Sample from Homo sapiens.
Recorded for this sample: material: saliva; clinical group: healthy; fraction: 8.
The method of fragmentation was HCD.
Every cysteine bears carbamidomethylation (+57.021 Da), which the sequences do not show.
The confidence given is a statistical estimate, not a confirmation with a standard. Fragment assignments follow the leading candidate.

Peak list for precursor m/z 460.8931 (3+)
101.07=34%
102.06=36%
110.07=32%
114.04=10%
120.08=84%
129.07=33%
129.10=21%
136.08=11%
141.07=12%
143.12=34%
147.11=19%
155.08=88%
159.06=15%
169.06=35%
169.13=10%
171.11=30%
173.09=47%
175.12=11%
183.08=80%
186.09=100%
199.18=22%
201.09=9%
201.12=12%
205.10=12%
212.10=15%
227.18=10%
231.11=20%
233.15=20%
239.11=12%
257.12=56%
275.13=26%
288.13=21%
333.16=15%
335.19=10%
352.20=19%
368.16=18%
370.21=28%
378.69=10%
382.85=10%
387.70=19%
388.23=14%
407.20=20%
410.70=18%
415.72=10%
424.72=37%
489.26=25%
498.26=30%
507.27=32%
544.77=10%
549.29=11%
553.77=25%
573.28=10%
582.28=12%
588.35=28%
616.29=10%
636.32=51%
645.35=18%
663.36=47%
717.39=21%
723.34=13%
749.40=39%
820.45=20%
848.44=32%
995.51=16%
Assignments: 233.15 = y2, 370.21 = y3, 507.27 = y4, 663.36 = y6, 848.44 = y8, 424.72 = y8 2+, 995.51 = y9, 498.26 = y9 2+, 201.09 = b2, 352.20 = y3-H2O, 489.26 = y4-H2O, 645.35 = y6-H2O, 387.70 = y7-NH3 2+, 415.72 = y8-H2O 2+, 553.77 = y10-NH3 2+, 582.28 = y11-NH3 2+, 183.08 = b2-H2O, 368.16 = b4-H2O, 102.06 = a1, 173.09 = a2, 129.07 = int. AG, 186.09 = int. GQ, 205.10 = int. FG, 239.11 = int. HT, 257.12 = int. AGQ, 275.13 = int. HH, 333.16 = int. GQF, 101.07 = Imm-Q, 110.07 = Imm-H, 120.08 = Imm-F
Candidates, best first: {"EAGQFGQGVHHTL": "near certain, 99%"}
Mods: none; Monoisotopic mass: 1379.6582 Da; Error: -0.5 ppm; Backbone bonds with an ion: 7 of 12; Organism: Homo sapiens; Neutral mass: 1379.657 Da